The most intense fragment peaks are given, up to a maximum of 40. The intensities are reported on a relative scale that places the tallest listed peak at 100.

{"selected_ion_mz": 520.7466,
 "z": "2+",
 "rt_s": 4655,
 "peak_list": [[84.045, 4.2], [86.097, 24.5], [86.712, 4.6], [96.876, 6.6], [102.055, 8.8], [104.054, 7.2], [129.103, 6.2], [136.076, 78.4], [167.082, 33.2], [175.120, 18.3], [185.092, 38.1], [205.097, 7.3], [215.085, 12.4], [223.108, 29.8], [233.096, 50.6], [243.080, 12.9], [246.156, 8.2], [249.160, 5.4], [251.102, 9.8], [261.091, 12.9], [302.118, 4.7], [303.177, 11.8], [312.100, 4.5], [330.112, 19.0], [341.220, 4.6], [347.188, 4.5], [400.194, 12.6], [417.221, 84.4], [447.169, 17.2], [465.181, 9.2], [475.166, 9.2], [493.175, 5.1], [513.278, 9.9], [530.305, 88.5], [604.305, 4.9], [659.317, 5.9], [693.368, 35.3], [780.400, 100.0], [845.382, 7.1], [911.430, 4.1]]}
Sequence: EMSYINQR (confidence 99%)
Modifications: none; Molecular formula: C43H69N13O15S; Error: +2.8 ppm; Backbone bonds with an ion: 6 of 7; Order taken from the database: E1-M2
Matched peaks: 84.05 -> imm. E-H2O; 86.10 -> imm. L/I; 102.06 -> a1; 104.05 -> imm. M; 136.08 -> imm. Y; 175.12 -> y1; 223.11 -> internal SY-CO; 233.10 -> a2; 243.08 -> b2-H2O; 251.10 -> internal SY; 261.09 -> b2; 303.18 -> y2; 330.11 -> b3-H2O; 347.19 -> y5++; 400.19 -> y3-NH3; 417.22 -> y3; 493.18 -> b4-H2O; 513.28 -> y4-NH3; 530.31 -> y4; 693.37 -> y5; 780.40 -> y6

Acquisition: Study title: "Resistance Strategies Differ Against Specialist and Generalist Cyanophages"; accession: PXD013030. The sample: organism: Synechococcus; treatment: cyanophage infection. Enzyme used for proteolysis: trypsin. Mass spectrometer: Q Exactive. Fragmentation method: HCD.